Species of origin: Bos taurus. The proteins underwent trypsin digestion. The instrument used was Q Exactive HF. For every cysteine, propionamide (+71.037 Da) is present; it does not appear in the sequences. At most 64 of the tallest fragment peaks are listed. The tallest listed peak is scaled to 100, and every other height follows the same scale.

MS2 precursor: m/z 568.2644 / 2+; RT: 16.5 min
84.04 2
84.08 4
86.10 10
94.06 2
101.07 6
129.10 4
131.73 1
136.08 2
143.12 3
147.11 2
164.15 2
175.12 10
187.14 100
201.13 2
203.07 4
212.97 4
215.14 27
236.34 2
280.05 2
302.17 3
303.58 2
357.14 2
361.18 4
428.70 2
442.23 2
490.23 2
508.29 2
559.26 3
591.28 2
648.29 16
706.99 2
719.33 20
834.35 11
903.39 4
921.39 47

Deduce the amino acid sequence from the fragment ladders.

In neutral form, the 2+ precursor at m/z 568.2644 has a mass of 1134.514 Da.

The y-ion series, read from the C-terminus, with a start of 19.018 (water plus a proton):
y1 175.12: +156.10 = R
y ion 361.18: +186.06 = a gap (could be W, or A + D, or E + G, in either order)
y ion 490.23: +129.05 = E
y ion 591.28: +101.05 = T
y ion 648.29: +57.01 = G
y ion 719.33: +71.04 = A
y ion 834.35: +115.02 = D
y ion 921.39: +87.04 = S
MH+ minus the last y ion: 214.13 = a gap (could be L/I + T, in either order)

The b series goes from the N-terminus, and its starting value is a proton (1.007):
b2 215.14: +214.13 = a gap (could be L/I + T, in either order)
b3 302.17: +87.03 = S

Sequence with mass gaps: (214.13 Da)SDAGTE(186.06 Da)R.

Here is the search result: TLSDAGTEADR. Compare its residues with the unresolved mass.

TL weighs 214.132, for the gap of 214.13.
AD weighs 186.064, for the gap of 186.06.
The peptide's calculated mass is 1134.515 Da.

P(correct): 0.99
Peak assignments:
mz,ion
84.04,immonium E-H2O
86.10,immonium L/I
175.12,y(1)
187.14,a(2)
201.13,int. LS
203.07,int. SD
215.14,b(2)
302.17,b(3)
361.18,y(3)
490.23,y(4)
559.26,precursor-H2O++
591.28,y(5)
648.29,y(6)
719.33,y(7)
834.35,y(8)
903.39,y(9)-H2O
921.39,y(9)